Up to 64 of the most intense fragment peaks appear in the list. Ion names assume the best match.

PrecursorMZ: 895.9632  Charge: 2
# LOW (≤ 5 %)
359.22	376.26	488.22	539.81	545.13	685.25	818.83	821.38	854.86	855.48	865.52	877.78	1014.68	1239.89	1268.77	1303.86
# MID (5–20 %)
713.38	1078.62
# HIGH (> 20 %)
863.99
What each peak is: 376.26 (y1 +K(tmt)), 821.38 (y4 +K(ac)QM(ox)), 1078.62 (y6 +PC(cam)), 1303.86 (y9 +GPA), 488.22 (b2 +(tmt)-EE), 713.38 (b5 +GPA)
Best hit: (tmt)-EEGPAPC(cam)K(ac)QM(ox)K(tmt)
ID confidence: probable, 90%
Precursor error: +0.6 ppm
Share of listed intensity explained: 14%
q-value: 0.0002
From protein: Ribosomal oxygenase 2 (RIOX2, Q8IUF8)
Residues: 13-23
Taxon: Homo sapiens
Stretches of unproven order: E1-E2, G3-A5, P6-C7, K8-M10

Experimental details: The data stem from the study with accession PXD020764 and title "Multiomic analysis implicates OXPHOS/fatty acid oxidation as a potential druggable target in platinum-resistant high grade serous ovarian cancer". Sampled organism(s): Homo sapiens. Paired high grade serous ovarian cancer cell lines taken from three patients before and after acquiring platinum resistance were treated with carboplatin (8 and 24 hours) or vehicle, in biological triplicate, and profiled by multiomics to find pathways linked to resistance. These runs are the acetylome of the cell lines, multiplexed as six TMT-10plex groups, each with a pooled bridge channel. Sample details: material: cells; health: high grade serous ovarian cancer; extract: acetyl-lysine peptide enrichment (acetylome); multiplexed conditions: cell line pairs (platinum-sensitive and resistant), carboplatin 8 h, 24 h or vehicle, plus bridge channel. Digested with trypsin. Instrument: Orbitrap Fusion, CID. Low-resolution MS/MS; allow 0.5 m/z on fragment masses.